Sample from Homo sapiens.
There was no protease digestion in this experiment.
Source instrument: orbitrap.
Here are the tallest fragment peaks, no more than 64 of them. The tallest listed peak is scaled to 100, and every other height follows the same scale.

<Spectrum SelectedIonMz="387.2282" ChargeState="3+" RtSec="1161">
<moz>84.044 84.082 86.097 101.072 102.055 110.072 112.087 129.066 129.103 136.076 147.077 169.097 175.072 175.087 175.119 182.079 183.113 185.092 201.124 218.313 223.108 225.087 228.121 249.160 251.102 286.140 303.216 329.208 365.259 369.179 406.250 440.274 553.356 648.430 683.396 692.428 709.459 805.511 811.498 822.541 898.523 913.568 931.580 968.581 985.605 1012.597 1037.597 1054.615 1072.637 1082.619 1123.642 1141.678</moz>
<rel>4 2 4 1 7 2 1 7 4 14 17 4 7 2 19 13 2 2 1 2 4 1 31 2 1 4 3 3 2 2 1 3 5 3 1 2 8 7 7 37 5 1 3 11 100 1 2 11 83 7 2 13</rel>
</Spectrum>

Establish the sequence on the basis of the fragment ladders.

A precursor at m/z 387.2282 with charge 3+ means a neutral mass of 1158.663 Da.

y series, read from the C-terminus, beginning at water plus a proton (19.018):
y1 175.119: +156.101 = R
y2 303.216: +128.097 = K
y3 440.274: +137.058 = H
y4 553.356: +113.082 = L/I
y5 709.459: +156.103 = R
y6 822.541: +113.082 = L/I
y7 985.605: +163.064 = Y
y8 1072.637: +87.032 = S
Step from the final y ion to the whole peptide (MH+): 87.03 = S

The assignment is SSYIRIHKR, and calculation gives its mass as 1158.662 Da. The mass differences alone cannot distinguish L from I.

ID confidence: near certain
Marked peaks: imm(K-NH3) at 84.082 | imm(L/I) at 86.097 | imm(H) at 110.072 | imm(R-NH3) at 112.087 | imm(Y) at 136.076 | a(2) at 147.077 | b(2) at 175.072 | y(1) at 175.119 | int. SY-CO at 223.108 | int. SY at 251.102 | y(2) at 303.216 | y(7)^3 at 329.208 | y(3) at 440.274 | y(4) at 553.356 | y(5)-NH3 at 692.428 | y(5) at 709.459 | y(6)-NH3 at 805.511 | y(6) at 822.541 | y(7)-NH3 at 968.581 | y(7) at 985.605 | y(8)-H2O at 1054.615 | y(8) at 1072.637